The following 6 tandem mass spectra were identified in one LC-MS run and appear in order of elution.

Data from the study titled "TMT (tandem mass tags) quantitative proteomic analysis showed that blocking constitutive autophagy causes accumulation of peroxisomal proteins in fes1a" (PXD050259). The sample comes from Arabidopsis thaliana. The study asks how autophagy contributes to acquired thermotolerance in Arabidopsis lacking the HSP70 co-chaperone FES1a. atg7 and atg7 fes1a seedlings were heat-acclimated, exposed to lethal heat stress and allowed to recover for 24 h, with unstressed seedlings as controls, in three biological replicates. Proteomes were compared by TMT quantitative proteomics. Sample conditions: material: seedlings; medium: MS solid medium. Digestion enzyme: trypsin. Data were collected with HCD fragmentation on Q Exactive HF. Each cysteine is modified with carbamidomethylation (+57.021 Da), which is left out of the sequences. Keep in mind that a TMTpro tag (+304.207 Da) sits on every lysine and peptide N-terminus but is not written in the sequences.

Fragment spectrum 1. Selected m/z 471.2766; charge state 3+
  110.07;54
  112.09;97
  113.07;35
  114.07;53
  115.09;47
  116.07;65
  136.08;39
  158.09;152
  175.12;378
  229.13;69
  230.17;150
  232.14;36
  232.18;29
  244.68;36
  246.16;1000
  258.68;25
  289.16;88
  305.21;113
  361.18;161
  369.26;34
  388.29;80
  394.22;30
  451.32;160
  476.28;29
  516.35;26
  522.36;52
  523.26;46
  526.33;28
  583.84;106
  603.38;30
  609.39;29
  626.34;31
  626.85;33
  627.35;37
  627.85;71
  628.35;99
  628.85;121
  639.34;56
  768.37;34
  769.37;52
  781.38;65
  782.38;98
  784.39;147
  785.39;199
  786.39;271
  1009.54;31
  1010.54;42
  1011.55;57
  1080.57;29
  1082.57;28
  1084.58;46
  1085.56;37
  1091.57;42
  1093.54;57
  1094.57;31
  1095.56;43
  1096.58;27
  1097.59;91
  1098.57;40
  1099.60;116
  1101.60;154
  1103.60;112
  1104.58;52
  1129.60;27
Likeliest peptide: KQADDAR
Posterior probability: 95%
Modifications: only the fixed ones
Mass error: +0.2 ppm
Annotated peaks:
y1	175.12
y2	246.16
y3	361.18
b1++	369.26
b4++	526.33
b5++	583.84
y1-NH3	158.09
y2-NH3	229.13
R-NH3 immonium	112.09
whole tag	305.21

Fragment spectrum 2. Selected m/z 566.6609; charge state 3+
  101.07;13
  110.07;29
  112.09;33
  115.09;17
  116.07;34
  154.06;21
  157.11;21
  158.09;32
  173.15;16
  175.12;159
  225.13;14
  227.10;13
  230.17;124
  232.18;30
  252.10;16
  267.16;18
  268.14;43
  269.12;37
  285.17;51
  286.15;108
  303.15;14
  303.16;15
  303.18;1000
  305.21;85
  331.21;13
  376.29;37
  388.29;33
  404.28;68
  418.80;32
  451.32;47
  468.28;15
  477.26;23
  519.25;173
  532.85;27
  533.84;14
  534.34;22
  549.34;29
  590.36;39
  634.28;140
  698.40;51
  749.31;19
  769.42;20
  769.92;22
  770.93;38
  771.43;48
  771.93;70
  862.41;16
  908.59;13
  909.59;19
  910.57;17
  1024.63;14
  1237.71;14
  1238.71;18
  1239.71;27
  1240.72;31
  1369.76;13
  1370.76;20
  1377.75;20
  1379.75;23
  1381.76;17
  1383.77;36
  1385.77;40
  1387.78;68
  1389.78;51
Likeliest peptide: VKLDDTDQR
Posterior probability: 99%
Modifications: only the fixed ones
Mass error: +0.2 ppm
Annotated peaks:
y1	175.12
y2	303.18
y4	519.25
y5	634.28
y6	749.31
b1	404.28
b2++	418.80
b4++	532.85
b5++	590.36
b7++	698.40
y1-H2O	157.11
y1-NH3	158.09
y2-H2O	285.17
y2-NH3	286.15
a1	376.29
Q immonium	101.07
R-NH3 immonium	112.09
whole tag	305.21

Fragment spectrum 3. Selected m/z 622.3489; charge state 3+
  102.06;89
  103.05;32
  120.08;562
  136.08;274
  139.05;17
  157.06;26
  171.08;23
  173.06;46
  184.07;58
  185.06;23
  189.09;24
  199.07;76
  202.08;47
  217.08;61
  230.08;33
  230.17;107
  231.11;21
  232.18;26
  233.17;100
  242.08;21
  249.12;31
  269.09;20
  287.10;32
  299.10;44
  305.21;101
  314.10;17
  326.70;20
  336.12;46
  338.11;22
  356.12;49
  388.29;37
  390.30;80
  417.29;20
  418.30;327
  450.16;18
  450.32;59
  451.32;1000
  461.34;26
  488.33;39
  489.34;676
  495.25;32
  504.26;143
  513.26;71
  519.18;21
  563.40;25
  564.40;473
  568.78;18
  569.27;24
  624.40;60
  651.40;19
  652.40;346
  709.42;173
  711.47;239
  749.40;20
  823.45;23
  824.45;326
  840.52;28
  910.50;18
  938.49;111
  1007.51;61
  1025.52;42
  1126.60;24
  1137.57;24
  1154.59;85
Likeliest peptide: LAYGDNSEFIK
Posterior probability: 99%
Modifications: only the fixed ones
Mass error: +1.1 ppm
Annotated peaks:
y1	451.32
y2	564.40
y3	711.47
y4	840.52
b1	418.30
b2	489.34
b3	652.40
b4	709.42
b5	824.45
b6	938.49
b7	1025.52
b7-H2O	1007.51
a1	390.30
a2	461.34
a3	624.40
a6	910.50
GD internal	173.06
NS-H2O internal	184.07
SE-CO internal	189.09
SE-H2O internal	199.07
NS internal	202.08
SE internal	217.08
DN internal	230.08
GDN internal	287.10
YGD internal	336.12
YGDN internal	450.16
E immonium	102.06
F immonium	120.08
Y immonium	136.08
whole tag	305.21

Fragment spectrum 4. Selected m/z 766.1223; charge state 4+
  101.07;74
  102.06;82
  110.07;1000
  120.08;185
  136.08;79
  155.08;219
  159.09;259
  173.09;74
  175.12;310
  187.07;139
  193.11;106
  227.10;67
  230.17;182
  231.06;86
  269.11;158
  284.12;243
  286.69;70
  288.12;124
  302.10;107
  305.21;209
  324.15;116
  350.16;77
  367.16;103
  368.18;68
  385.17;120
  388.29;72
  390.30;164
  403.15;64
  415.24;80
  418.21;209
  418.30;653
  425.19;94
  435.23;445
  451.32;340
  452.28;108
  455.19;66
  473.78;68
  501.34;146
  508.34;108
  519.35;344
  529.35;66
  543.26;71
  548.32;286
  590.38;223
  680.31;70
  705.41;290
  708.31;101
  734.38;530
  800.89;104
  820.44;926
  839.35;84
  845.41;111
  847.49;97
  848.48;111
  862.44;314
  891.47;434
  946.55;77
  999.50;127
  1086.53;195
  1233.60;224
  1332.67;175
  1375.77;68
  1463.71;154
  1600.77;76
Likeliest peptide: ITADDAPGETWHMVFSHQGEIPYR
Posterior probability: 99%
Modifications: only the fixed ones
Mass error: -4.0 ppm
Annotated peaks:
y1	175.12
y3	435.23
y4	548.32
y6	734.38
y7	862.44
y8	999.50
y9	1086.53
y10	1233.60
y11	1332.67
y12	1463.71
y13	1600.77
y13++	800.89
b1	418.30
b2	519.35
b3	590.38
b4	705.41
b5	820.44
b6	891.47
y3-NH3	418.21
y7-NH3	845.41
b2-H2O	501.34
a1	390.30
PG internal	155.08
TA internal	173.09
AD internal	187.07
DD internal	231.06
HM internal	269.11
DAP internal	284.12
TAD internal	288.12
ADD internal	302.10
WH internal	324.15
HMV internal	368.18
PGET internal	385.17
TADD internal	403.15
TWH internal	425.19
WHM internal	455.19
PGETWH internal	708.31
Q immonium	101.07
E immonium	102.06
H immonium	110.07
F immonium	120.08
Y immonium	136.08
W immonium	159.09
whole tag	305.21

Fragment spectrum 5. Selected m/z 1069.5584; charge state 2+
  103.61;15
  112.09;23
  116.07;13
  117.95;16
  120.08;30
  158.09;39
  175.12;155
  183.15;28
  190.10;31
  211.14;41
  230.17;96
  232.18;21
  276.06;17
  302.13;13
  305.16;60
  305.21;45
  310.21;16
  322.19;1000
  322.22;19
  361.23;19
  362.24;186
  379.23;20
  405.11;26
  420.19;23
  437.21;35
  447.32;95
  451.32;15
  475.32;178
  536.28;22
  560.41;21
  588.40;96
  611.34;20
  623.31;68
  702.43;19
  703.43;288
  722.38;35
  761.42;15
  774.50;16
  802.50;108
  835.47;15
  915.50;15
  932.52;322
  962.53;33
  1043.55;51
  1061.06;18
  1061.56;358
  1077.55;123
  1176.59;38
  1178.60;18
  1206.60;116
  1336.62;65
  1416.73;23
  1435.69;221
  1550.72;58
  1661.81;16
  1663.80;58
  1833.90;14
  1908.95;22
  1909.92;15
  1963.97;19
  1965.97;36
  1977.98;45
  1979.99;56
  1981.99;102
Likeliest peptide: GILDVCDEPLVSVDFR
Posterior probability: 99%
Modifications: only the fixed ones
Mass error: -1.3 ppm
Annotated peaks:
y1	175.12
y2	322.19
y3	437.21
y4	536.28
y5	623.31
y6	722.38
y7	835.47
y8	932.52
y9	1061.56
y10	1176.59
y11	1336.62
y12	1435.69
y13	1550.72
y14	1663.80
b1	362.24
b2	475.32
b3	588.40
b4	703.43
b5	802.50
b6	962.53
b7	1077.55
b8	1206.60
b10	1416.73
y1-NH3	158.09
y2-NH3	305.16
y3-NH3	420.19
y8-NH3	915.50
y9-H2O	1043.55
a2	447.32
a3	560.41
a5	774.50
a8	1178.60
PL-CO internal	183.15
PL internal	211.14
CD internal	276.06
SVD internal	302.13
PLV internal	310.21
CDE internal	405.11
PLVSVD internal	611.34
R-NH3 immonium	112.09
F immonium	120.08
whole tag	305.21

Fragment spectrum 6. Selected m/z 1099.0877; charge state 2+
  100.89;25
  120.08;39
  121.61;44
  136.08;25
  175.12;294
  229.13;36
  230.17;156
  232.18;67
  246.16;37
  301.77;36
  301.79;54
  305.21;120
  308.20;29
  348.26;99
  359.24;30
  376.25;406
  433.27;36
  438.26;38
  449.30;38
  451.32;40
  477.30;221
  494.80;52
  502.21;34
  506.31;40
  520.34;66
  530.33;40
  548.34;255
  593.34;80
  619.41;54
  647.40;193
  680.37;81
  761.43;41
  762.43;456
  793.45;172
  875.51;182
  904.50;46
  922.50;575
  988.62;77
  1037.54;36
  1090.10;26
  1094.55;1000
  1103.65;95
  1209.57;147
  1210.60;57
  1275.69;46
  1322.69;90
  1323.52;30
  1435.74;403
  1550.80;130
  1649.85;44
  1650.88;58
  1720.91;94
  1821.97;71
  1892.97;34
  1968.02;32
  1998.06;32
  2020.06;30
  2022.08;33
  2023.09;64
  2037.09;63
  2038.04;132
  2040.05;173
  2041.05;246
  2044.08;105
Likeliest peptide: ATAVDLLDGDELSSFLAR
Posterior probability: 99%
Modifications: only the fixed ones
Mass error: +0.4 ppm
Annotated peaks:
y1	175.12
y2	246.16
y3	359.24
y4	506.31
y5	593.34
y6	680.37
y7	793.45
y8	922.50
y10	1094.55
y11	1209.57
y13	1435.74
y15	1649.85
b1	376.25
b2	477.30
b3	548.34
b4	647.40
b5	762.43
b6	875.51
b10	1275.69
y2-NH3	229.13
y8-H2O	904.50
b3-H2O	530.33
a1	348.26
a2	449.30
a3	520.34
a4	619.41
F immonium	120.08
whole tag	305.21